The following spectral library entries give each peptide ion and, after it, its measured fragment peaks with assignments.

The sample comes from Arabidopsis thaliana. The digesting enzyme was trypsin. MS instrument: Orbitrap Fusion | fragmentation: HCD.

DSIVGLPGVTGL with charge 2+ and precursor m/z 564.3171
m/z=86.097 | abundance=76 | id=immonium L/I
m/z=89.061 | abundance=9
m/z=120.082 | abundance=14
m/z=132.103 | abundance=20 | id=y1
m/z=133.087 | abundance=14
m/z=141.104 | abundance=7
m/z=143.120 | abundance=20
m/z=155.083 | abundance=22 | id=int PG
m/z=159.078 | abundance=16 | id=int TG
m/z=171.115 | abundance=5 | id=y2-H2O
m/z=172.110 | abundance=6
m/z=175.073 | abundance=5 | id=a2
m/z=181.627 | abundance=22
m/z=189.126 | abundance=27 | id=y2
m/z=201.125 | abundance=6 | id=int SI
m/z=203.069 | abundance=9 | id=b2
m/z=226.159 | abundance=10
m/z=254.154 | abundance=34 | id=int PGV
m/z=290.176 | abundance=21 | id=y3
m/z=298.144 | abundance=43 | id=b3-H2O
m/z=316.156 | abundance=26 | id=b3
m/z=337.192 | abundance=16
m/z=341.149 | abundance=5
m/z=355.161 | abundance=7
m/z=355.203 | abundance=16 | id=int PGVT
m/z=384.223 | abundance=6
m/z=408.279 | abundance=5
m/z=412.222 | abundance=6 | id=int PGVTG
m/z=424.263 | abundance=10
m/z=428.263 | abundance=5
m/z=454.236 | abundance=10 | id=b5-H2O
m/z=468.250 | abundance=5
m/z=472.248 | abundance=14 | id=b5
m/z=479.309 | abundance=6
m/z=486.259 | abundance=5
m/z=525.311 | abundance=13 | id=y6-H2O
m/z=543.322 | abundance=100 | id=y6
m/z=557.337 | abundance=7 | id=a6
m/z=567.317 | abundance=7 | id=b6-H2O
m/z=585.330 | abundance=6 | id=b6
Confidence: confident